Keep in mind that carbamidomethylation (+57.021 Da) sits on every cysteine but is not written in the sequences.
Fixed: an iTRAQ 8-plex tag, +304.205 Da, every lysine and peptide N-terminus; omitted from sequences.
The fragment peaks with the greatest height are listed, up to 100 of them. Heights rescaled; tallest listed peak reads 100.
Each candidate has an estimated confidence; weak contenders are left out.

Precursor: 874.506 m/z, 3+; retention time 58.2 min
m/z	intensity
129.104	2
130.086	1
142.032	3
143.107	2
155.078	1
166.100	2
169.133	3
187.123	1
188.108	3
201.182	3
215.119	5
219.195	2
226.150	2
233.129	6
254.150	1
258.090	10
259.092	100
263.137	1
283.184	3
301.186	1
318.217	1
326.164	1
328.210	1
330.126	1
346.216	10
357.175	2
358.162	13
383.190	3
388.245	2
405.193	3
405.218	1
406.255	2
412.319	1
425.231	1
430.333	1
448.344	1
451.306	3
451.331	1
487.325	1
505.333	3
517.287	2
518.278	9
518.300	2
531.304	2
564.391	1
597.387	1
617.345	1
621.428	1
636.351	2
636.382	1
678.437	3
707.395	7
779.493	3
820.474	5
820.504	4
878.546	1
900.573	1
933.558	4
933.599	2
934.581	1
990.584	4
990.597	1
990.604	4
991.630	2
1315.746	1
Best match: TVMAILGPVEVVDDVTGGLK
Posterior probability: 90%
Theoretical neutral mass: 2620.4971 Da
Matched intensity: 12%
Cleavages seen: 13 of 19
Neutral mass: 2620.496 Da
Residues whose order the peaks leave open: P8-E10, V11-D14, L19-K20
Annotated peaks:
406.255 → b1
487.325 → b2-H2O
505.333 → b2
564.391 → y2
621.428 → y3
636.382 → b3
678.437 → y4
707.395 → b4
779.493 → y5
820.504 → b5
878.546 → y6
933.558 → b6
990.597 → b7
1315.746 → b10

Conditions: Sample source (organism): Arachis hypogaea. Proteins were proteolysed with trypsin. Data were collected on TripleTOF 5600.